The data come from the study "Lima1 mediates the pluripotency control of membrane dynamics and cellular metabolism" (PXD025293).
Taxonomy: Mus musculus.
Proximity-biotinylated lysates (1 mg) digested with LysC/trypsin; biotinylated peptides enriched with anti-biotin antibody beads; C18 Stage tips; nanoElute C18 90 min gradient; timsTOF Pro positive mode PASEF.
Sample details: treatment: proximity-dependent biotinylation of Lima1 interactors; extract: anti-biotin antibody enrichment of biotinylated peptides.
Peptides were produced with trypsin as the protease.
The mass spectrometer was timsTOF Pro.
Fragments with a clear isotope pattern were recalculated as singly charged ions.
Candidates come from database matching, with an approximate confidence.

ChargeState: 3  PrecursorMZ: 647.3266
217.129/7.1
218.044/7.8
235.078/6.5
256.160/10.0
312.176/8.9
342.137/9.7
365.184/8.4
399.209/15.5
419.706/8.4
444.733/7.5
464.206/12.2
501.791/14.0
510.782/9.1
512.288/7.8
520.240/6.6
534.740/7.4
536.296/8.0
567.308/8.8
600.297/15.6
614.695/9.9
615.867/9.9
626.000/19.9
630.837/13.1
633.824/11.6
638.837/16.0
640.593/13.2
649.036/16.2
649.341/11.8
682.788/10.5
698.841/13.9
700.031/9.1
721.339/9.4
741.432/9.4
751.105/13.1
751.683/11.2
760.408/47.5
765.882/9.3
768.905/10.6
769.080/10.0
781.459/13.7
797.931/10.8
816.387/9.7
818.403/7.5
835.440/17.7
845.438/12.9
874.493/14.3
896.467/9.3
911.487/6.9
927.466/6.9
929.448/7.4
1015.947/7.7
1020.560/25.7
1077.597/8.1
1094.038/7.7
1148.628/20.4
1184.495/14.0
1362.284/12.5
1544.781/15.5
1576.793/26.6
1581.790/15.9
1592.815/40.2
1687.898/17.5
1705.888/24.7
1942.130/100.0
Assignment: SM[Oxidation]IGSTAQQFLTFLSHR
Estimated probability: 0.99
Modified residues: oxidation on M2; Theoretical neutral mass: 1938.9622 Da; Matched intensity: 28%; Cleavages seen: 9 of 16; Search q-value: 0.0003; Protein match: Phosphatidylinositol 3,4,5-trisphosphate 5-phosphatase 2 (Inppl1, Q6P549); Protein positions: 844-860; Species: Mus musculus; Residues whose order the peaks leave open: S1-M2, G4-A7, F10-L11, T12-F13, H16-R17
Labelled peaks: 235.078 b2 | 312.176 y2 | 399.209 y3 | 510.782 y8(2+) | 512.288 y4 | 600.297 b7-CH4SO | 638.837 y10(2+) | 760.408 y6 | 1020.560 y8 | 1148.628 y9 | 1592.815 y14 | 1687.898 y15-H2O | 1705.888 y15